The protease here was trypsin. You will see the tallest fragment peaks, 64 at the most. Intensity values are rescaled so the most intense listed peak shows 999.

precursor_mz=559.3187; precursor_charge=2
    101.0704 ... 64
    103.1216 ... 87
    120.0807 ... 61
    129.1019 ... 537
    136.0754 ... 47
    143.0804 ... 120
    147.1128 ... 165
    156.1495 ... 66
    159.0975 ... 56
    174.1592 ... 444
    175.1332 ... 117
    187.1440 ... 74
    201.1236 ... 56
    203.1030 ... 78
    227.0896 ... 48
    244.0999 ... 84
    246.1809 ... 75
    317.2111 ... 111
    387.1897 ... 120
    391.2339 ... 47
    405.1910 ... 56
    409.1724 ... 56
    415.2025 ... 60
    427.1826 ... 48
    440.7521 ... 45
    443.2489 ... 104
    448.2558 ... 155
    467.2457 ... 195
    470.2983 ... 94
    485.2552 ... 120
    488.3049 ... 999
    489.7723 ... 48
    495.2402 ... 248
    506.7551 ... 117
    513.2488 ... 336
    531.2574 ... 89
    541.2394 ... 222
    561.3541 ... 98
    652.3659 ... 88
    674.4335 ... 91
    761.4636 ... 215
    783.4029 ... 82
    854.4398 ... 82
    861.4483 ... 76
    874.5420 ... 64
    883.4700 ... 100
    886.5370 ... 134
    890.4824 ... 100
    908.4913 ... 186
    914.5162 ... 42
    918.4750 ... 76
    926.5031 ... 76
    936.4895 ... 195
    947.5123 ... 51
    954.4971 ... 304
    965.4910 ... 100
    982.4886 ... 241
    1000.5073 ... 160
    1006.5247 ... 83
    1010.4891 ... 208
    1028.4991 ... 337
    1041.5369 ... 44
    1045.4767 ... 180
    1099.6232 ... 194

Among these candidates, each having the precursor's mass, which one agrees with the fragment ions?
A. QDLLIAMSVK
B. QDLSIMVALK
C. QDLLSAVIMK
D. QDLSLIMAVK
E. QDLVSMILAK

The answer is D. Matches (b and y ions) = 4 for A, 4 for B, 4 for C, 6 for D and 3 for E.

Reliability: 99%
Peak assignments: {"a1": 101.0704, "y1-H2O": 129.1019, "y1": 147.1128, "y2": 246.1809, "b4-NH3": 427.1826, "y4": 448.2558, "b6-H2O": 652.3659, "y6": 674.4335, "y7": 761.4636, "b7-H2O": 783.4029, "b8-H2O": 854.4398, "y8": 874.5420, "b9-NH3": 954.4971}